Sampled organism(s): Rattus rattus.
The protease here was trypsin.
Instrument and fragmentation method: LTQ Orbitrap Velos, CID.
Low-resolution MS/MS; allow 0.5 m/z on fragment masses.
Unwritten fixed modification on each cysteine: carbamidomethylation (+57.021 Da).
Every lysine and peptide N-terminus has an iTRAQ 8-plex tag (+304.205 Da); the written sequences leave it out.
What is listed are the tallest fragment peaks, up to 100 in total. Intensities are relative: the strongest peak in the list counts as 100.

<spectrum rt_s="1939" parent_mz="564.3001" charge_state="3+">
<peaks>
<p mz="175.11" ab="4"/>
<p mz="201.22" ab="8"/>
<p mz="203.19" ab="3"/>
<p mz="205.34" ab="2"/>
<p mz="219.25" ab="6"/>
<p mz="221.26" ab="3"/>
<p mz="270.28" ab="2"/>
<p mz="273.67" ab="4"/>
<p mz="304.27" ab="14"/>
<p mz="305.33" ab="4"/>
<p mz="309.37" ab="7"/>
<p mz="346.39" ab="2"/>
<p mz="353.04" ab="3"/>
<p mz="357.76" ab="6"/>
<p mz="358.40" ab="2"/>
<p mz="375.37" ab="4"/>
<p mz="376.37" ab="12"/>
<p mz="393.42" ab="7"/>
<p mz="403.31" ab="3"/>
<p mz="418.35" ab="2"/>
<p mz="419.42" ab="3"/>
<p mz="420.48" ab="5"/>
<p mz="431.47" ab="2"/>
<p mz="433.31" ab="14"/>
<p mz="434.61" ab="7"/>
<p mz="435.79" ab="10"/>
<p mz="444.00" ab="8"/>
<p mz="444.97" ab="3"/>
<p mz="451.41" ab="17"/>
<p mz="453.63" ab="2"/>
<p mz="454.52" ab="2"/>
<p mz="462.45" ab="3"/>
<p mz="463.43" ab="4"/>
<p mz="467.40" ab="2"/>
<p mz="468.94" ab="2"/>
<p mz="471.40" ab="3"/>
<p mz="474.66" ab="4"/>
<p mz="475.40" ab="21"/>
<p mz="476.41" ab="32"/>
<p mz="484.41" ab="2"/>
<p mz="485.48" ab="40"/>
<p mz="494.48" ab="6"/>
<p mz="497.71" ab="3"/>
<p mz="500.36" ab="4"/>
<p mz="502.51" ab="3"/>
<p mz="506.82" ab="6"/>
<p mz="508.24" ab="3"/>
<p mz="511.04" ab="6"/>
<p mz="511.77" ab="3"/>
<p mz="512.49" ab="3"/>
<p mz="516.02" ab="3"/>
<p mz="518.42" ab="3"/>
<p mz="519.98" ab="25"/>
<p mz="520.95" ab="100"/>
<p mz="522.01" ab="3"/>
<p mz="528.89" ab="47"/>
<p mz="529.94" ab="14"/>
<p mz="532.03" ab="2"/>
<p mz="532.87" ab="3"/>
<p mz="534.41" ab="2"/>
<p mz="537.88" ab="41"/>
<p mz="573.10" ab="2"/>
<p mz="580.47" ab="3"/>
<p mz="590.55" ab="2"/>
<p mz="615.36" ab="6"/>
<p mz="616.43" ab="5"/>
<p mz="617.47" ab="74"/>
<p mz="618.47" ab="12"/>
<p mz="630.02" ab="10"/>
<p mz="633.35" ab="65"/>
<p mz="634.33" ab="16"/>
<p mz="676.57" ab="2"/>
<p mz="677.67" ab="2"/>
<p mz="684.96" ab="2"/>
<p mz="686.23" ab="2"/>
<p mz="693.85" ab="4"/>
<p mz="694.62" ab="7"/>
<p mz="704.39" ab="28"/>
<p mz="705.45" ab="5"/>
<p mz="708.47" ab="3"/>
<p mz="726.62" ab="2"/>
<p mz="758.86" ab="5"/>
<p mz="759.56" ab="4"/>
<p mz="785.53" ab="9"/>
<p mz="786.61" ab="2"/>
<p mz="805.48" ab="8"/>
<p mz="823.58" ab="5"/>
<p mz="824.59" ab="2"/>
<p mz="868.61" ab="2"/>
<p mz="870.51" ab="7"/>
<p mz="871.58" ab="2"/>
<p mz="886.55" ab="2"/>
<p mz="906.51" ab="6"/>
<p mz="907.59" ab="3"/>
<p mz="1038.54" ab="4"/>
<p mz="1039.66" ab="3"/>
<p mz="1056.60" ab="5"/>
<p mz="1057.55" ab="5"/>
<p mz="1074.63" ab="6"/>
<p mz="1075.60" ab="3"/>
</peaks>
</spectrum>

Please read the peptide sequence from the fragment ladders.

At charge 3+, a precursor m/z of 564.3001 gives a neutral mass of 1689.878 Da.

y ions read from the C-terminal end; the starting point is water plus a proton (19.018):
y1 175.11: +156.09 = R
y2 304.27: +129.16 = E
y3 433.31: +129.04 = E
y5 633.35: +200.04 = possibly A + E, or L/I + S, or T + V
y6 704.39: +71.04 = A
y7 805.48: +101.09 = T
y8 906.51: +101.03 = T
y10 1074.63: +168.12 = possibly A + P
MH+ - last y ion: 616.26 = possibly R + R, after taking off the terminal +304.21

Beginning at a proton (1.007), read the b ions from the N-terminus:
b1 376.37: +375.36 = A with the terminal +304.21
b2 475.40: +99.03 = V
b4 617.47: +142.07 = possibly A + A
b6 785.53: +168.06 = possibly A + P
b7 886.55: +101.02 = T

So far the sequence reads AV<gap 142.07><gap 168.06>TTA<gap 200.04>EER, with masses in place of the unread parts.

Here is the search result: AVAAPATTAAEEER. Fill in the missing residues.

- AA: calculated 142.074, observed 142.07
- PA: calculated 168.090, observed 168.06
- AE: calculated 200.080, observed 200.04
Calculated mass 1689.884 Da; observed 1689.878 Da.

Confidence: 0.99
Ions assigned: 175.11 = y1, 304.27 = y2, 376.37 = b1, 403.31 = y7^2+, 433.31 = y3, 444.00 = b7^2+, 475.40 = b2, 485.48 = b8-H2O^2+, 518.42 = a3, 520.95 = b9-H2O^2+, 528.89 = y10-H2O^2+, 537.88 = y10^2+, 615.36 = y5-H2O, 617.47 = b4, 618.47 = b4 M+1, 630.02 = b11^2+, 633.35 = y5, 634.33 = y5 M+1, 704.39 = y6, 705.45 = y6 M+1, 785.53 = b6, 786.61 = b6 M+1, 805.48 = y7, 886.55 = b7, 906.51 = y8, 907.59 = y8 M+1, 1074.63 = y10, 1075.60 = y10 M+1